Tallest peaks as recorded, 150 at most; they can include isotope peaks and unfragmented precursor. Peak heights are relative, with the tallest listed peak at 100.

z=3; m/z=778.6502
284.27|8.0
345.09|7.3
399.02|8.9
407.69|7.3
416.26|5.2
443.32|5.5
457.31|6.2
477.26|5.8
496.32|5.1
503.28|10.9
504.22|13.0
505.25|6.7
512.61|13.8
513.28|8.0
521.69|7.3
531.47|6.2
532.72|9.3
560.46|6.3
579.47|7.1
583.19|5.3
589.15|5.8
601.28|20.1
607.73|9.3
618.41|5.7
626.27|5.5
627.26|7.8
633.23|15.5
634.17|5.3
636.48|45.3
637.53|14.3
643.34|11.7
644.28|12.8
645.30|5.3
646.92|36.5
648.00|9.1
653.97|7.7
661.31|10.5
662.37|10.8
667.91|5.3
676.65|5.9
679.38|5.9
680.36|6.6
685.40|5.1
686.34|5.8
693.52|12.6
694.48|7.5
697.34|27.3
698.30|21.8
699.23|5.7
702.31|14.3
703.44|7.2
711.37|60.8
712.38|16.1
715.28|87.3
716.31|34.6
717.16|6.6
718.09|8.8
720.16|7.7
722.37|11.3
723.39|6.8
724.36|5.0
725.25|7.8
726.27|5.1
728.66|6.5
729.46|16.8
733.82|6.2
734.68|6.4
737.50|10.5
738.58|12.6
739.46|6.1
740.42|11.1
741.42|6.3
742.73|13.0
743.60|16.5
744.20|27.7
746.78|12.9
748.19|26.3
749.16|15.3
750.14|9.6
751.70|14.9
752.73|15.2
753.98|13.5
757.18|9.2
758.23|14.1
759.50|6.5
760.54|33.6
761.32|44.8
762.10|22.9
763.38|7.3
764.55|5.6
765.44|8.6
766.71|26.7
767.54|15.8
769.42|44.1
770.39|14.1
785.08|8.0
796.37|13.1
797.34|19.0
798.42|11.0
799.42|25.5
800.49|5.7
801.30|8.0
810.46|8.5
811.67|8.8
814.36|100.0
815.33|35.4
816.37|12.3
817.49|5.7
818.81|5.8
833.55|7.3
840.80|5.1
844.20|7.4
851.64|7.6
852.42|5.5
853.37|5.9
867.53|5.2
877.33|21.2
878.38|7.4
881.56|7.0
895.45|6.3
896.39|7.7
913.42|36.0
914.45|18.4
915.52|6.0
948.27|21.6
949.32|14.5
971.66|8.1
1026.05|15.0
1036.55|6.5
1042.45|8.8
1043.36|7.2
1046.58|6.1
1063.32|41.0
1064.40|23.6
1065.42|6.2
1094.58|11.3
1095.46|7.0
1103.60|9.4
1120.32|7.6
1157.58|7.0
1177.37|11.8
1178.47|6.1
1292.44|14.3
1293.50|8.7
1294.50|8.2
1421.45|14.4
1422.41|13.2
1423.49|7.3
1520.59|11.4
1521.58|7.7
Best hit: SREMEDEADGGDEVVNSDDHK, confident, 99%
PTMs: none; Chemical formula: C90H140N28O43S; Calculated mass: 2332.9350 Da; Precursor error: -2.7 ppm; Share of listed intensity explained: 49%; Precursor neutral mass: 2332.929 Da; Residues the ladder does not order: S1-M4, S17-D19
Identified fragments: 284.27 -> y2, 407.69 -> y7^2, 504.22 -> b4, 583.19 -> y5-H2O, 601.28 -> y5, 607.73 -> y11^2, 633.23 -> b5, 634.17 -> b5 13C, 636.48 -> y12^2, 646.92 -> b12^2, 702.31 -> b13-H2O^2, 711.37 -> b13^2, 715.28 -> y6, 716.31 -> y6 13C, 729.46 -> y14^2, 748.19 -> b6, 749.16 -> b6 13C, 760.54 -> b14^2, 796.37 -> y7-H2O, 797.34 -> y7-NH3, 798.42 -> y7-NH3 13C, 810.46 -> b15^2, 814.36 -> y7, 815.33 -> y7 13C, 867.53 -> b16^2, 877.33 -> b7, 878.38 -> b7 13C, 895.45 -> y8-H2O, 896.39 -> y8-NH3, 913.42 -> y8, 914.45 -> y8 13C, 948.27 -> b8, 949.32 -> b8 13C, 1026.05 -> b19^2, 1042.45 -> y9, 1043.36 -> y9 13C, 1063.32 -> b9, 1064.40 -> b9 13C, 1094.58 -> b20^2, 1120.32 -> b10, 1157.58 -> y10, 1177.37 -> b11, 1178.47 -> b11 13C, 1292.44 -> b12, 1293.50 -> b12 13C, 1421.45 -> b13, 1422.41 -> b13 13C, 1520.59 -> b14, 1521.58 -> b14 13C

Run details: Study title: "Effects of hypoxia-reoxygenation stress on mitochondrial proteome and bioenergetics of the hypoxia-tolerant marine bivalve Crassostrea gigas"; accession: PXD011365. The analysed material came from Magallana gigas. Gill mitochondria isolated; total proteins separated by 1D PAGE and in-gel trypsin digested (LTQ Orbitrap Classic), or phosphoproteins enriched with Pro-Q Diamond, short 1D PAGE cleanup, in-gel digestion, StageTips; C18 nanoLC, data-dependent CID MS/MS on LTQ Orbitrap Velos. Sample conditions: material: gill mitochondria; extract: phosphoprotein-enriched mitochondrial proteins. Digestion of the proteins employed trypsin. Low-resolution MS/MS; allow 0.5 m/z on fragment masses.